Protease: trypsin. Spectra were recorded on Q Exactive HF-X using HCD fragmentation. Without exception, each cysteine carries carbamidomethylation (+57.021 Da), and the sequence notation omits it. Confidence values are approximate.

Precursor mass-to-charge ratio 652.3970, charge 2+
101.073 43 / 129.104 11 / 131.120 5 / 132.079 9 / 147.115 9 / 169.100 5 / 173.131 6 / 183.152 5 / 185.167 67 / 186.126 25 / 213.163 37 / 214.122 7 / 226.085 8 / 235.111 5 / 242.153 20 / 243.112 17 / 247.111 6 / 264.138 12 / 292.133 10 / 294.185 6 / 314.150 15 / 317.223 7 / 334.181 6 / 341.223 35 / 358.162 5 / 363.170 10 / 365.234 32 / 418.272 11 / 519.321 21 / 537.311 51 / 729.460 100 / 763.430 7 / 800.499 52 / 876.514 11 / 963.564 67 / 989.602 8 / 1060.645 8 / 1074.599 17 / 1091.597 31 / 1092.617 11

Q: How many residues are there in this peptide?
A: 12 residues long.

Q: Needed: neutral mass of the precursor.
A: Using (m/z − 1.00728) × 2, the mass is 1302.779 Da.

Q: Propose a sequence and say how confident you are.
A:
  VLQYAPITTGLK (very high, 99%)

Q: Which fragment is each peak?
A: y7 at 729.460, a2 at 185.167, y9 at 963.564, y8 at 800.499, y10-H2O 2+ at 537.311, imm Q at 101.073, b2 at 213.163, b3 at 341.223, y7 2+ at 365.234, y5 at 519.321, int(LQ) at 242.153, y10-NH3 at 1074.599, int(QY-CO) at 264.138, y1-H2O at 129.104, y4 at 418.272, int(QYA) at 363.170, int(QY) at 292.133, y1 at 147.115, y3 at 317.223, int(YA) at 235.111, int(AP) at 169.100

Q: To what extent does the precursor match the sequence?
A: The theoretical value, m/z 652.3846, yields a relative error of +18.9 ppm.

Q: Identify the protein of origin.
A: Dihydroorotase (pyrC, A0AAW8RA82, Carnobacterium divergens), residues 122 to 133.

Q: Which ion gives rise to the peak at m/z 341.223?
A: You are looking at b3 at m/z 341.223, which corresponds to the first 3 residues (VLQ), charge 1+.